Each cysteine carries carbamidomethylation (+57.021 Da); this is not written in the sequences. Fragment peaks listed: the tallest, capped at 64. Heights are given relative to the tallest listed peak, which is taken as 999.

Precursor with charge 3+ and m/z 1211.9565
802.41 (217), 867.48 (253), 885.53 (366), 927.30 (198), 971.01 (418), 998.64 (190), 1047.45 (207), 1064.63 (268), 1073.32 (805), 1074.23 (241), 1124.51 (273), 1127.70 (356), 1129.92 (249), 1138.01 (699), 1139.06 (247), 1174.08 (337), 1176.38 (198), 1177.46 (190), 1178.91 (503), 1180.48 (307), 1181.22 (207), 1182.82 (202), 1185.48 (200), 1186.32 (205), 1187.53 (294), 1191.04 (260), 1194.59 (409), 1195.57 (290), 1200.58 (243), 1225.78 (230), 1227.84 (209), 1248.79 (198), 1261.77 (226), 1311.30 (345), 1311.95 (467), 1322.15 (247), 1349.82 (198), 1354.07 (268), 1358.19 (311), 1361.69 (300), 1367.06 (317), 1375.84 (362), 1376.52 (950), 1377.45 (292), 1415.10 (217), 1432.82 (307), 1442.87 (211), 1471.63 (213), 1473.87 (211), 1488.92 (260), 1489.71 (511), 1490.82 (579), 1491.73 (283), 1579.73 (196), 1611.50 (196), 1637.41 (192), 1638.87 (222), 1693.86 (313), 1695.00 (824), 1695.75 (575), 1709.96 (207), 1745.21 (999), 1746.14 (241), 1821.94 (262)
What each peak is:
885.53: y8
998.64: y9
1225.78: y11
1354.07: y12
971.01: y17^2+
1073.32: y19^2+
1138.01: y20^2+
1194.59: y21^2+
1311.30: y23^2+
1375.84: y24^2+
1488.92: y26^2+
1489.71: b13
1693.86: b15
1821.94: b16
1695.00: b30^2+
1471.63: b13-18
867.48: b8-17 or y8-18
1490.82: b13 isotope
Rank 1: IDNADELLESFLEGFQDENTQVQLQLLTAIVK (0.90)
PTMs: none | Share of listed intensity explained: 35% | Precursor neutral mass: 3632.848 Da | Stretches of unproven order: I1-E6, S10-F11, G14-F15, D17-T20, V22-Q23, Q25-I30, V31-K32

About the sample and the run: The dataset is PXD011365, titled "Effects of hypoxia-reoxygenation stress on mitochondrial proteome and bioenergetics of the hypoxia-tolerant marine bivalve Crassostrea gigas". Sample from Magallana gigas. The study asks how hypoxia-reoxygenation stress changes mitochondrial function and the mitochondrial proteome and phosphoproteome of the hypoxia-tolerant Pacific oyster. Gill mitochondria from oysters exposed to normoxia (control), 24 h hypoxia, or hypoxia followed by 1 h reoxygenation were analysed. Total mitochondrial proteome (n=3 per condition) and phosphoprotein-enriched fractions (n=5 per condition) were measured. The sample: material: gill mitochondria; extract: phosphoprotein-enriched mitochondrial proteins. Proteolytic enzyme: trypsin. The fragment scans are low resolution (about ±0.5 m/z).